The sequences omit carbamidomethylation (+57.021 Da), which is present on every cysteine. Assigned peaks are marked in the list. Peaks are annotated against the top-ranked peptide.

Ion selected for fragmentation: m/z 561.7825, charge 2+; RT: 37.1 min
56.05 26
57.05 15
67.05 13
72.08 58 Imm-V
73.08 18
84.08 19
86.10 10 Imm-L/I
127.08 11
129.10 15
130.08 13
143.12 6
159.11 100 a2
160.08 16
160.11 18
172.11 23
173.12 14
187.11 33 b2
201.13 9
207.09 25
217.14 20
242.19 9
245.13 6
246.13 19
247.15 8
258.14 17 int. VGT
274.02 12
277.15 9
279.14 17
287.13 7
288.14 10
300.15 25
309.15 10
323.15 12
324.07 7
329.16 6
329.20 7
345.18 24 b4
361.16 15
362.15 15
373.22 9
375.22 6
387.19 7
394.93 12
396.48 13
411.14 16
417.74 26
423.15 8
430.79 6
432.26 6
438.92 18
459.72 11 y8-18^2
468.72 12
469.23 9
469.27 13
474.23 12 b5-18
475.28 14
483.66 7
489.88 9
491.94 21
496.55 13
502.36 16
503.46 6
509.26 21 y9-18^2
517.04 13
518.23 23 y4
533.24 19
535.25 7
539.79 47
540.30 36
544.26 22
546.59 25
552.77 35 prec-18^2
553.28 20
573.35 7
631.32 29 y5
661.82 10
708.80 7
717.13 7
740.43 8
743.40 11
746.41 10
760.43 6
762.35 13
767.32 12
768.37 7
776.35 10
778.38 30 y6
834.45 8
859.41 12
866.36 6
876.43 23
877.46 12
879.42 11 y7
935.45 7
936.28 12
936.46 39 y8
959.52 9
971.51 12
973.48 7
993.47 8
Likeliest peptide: SVGTFINDNR
Confidence: 0.99
Molecular formula: C47H75N15O17; Monoisotopic mass: 1121.5465 Da; Precursor error: +3.5 ppm; Explained intensity: 29%; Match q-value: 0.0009; Measured neutral mass: 1121.550 Da; Order not shown by the fragments: S1-V2, N7-R10

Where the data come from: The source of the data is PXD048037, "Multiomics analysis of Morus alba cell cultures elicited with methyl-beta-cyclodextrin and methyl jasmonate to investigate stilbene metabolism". The sample was sourced from Morus alba. Lyophilized cells washed, phenol protein extraction, methanol/ammonium acetate precipitation, trypsin digestion, C18 cleanup; Agilent 1290 UHPLC with AdvanceBio Peptide mapping column, 3-40% ACN gradient, 6550 iFunnel Q-TOF, Auto MS/MS top 20, label-free. Sample conditions: material: suspension culture cells; extract: total protein, phenol extraction, tryptic digest. Digested with trypsin. Peptides were fragmented with CID and the spectra were recorded on 6550 iFunnel Q-TOF LC/MS.